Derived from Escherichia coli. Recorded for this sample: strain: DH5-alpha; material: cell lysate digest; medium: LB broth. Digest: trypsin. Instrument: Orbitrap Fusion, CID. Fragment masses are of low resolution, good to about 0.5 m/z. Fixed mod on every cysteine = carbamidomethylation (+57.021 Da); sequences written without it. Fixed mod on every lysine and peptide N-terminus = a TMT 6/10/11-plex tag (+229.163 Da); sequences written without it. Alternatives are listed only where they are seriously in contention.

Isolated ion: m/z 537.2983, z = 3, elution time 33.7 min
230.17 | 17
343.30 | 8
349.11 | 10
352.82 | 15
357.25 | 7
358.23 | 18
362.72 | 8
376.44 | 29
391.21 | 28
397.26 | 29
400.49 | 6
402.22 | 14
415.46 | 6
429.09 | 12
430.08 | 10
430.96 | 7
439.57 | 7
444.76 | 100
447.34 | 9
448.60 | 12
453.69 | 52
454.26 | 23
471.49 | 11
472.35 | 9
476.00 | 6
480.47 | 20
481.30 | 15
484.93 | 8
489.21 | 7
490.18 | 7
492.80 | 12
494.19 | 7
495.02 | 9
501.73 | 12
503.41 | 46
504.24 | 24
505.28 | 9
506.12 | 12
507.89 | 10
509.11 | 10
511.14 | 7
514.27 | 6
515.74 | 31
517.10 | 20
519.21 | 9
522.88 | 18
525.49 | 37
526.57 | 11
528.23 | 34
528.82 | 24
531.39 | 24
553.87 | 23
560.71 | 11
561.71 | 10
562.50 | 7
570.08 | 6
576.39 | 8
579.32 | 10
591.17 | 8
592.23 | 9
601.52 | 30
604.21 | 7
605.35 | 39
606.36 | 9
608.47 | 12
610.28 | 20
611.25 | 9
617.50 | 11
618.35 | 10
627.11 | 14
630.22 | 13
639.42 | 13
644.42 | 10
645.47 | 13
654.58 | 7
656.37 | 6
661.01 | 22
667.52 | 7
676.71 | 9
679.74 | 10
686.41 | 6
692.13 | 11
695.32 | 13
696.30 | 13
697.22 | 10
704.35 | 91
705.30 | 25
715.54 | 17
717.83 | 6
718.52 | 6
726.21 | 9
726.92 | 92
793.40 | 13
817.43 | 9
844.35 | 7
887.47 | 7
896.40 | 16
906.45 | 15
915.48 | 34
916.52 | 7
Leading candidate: SFNNTIVTITDR
How sure: very high, 99%
Other possibilities: none found
Modified residues: only the fixed ones
Calculated monoisotopic mass: 1608.8674 Da
Precursor error: +3.5 ppm
Explained intensity: 31%
Bonds covered: 8 of 11
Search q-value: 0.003
Taxon: Escherichia coli
Precursor neutral mass: 1608.873 Da
Peak labels: {"391.21": "y3+", "605.35": "y5+", "704.35": "y6+", "352.82": "y6++", "817.43": "y7+", "517.10": "y9++", "793.40": "b5+", "906.45": "b6+", "453.69": "b6++", "503.41": "b7++", "553.87": "b8++", "661.01": "b10++", "718.52": "b11++", "686.41": "y6-H2O+", "444.76": "b6-H2O++", "606.36": "y5+ isotope", "705.30": "y6+ isotope"}